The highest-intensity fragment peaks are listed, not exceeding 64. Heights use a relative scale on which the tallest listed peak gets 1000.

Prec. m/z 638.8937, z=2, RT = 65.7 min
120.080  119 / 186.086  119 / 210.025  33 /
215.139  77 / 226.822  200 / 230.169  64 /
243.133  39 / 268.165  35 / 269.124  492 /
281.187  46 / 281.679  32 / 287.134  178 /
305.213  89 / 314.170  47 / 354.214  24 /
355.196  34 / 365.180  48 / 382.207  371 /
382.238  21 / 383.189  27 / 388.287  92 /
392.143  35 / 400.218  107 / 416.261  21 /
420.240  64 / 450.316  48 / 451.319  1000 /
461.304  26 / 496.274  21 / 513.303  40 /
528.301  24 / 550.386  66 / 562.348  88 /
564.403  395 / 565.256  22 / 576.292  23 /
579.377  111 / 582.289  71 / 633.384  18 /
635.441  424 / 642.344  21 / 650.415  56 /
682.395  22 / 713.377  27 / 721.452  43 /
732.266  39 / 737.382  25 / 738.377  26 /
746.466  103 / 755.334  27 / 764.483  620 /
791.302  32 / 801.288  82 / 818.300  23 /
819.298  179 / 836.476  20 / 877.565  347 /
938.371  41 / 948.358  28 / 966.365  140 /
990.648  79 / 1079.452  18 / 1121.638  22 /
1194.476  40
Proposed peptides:
- NATLIEAIK[+304.2071], probability 0.99
Mods: a TMTpro tag on K9 | Precursor error: +0.4 ppm | Intensity explained: 67% | Bond coverage: 7 of 8 | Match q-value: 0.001 | Residues whose order the peaks leave open: N1-A2
Explained peaks:
451.319	y1
764.483	y4
269.124	b3-H2O
635.441	y3
564.403	y2
382.207	b4-H2O
877.565	y5
287.134	b3
186.086	b2
400.218	b4
746.466	y4-H2O
305.213	whole tag
990.648	y6
215.139	internal TL
314.170	internal IEA
513.303	b5
243.133	internal IE
383.189	b4-NH3
713.377	b7
496.274	b5-NH3
642.344	b6

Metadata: The peptides come from proteins digested with trypsin. MS/MS acquired on Orbitrap Fusion Lumos.